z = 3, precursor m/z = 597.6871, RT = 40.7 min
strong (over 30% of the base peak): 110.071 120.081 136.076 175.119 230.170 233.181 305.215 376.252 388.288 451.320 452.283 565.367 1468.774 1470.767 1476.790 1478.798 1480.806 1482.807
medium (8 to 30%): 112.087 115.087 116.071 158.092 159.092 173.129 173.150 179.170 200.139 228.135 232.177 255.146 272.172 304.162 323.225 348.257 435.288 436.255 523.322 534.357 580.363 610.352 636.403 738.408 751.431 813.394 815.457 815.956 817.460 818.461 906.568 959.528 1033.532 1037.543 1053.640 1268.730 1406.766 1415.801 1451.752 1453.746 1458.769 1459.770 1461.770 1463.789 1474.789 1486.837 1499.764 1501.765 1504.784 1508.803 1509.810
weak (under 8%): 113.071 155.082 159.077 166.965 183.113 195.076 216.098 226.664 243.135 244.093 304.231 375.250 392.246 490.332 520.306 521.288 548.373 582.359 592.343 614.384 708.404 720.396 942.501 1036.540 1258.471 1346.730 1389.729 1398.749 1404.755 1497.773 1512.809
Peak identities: 112.087 -> Imm-R-NH3, 120.081 -> Imm-F, 158.092 -> y1-NH3, 175.119 -> y1, 304.162 -> y2, 305.215 -> intact tag, 348.257 -> a1, 376.252 -> b1, 523.322 -> b2, 582.359 -> a3, 592.343 -> b3-H2O, 610.352 -> b3, 708.404 -> y9^2+, 720.396 -> b4-H2O, 738.408 -> b4, 906.568 -> y5, 942.501 -> b6, 1053.640 -> y6, 1268.730 -> y8, 1415.801 -> y9
Top candidate: (+304.21)-AFSQFGK(+304.21)LER
Reliability: very strong
PTMs: a TMTpro tag on the N-terminus and a TMTpro tag on K7
Cleavages seen: 8 of 9
Organism: Homo sapiens
Observed mass: 1790.039 Da

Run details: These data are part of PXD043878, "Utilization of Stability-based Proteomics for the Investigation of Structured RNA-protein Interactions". The sample was sourced from Homo sapiens. Recorded for this sample: strain: LNCaP; material: nuclear lysate. The digesting enzyme was trypsin. The spectra come from Orbitrap Exploris 480, and fragmentation was by HCD.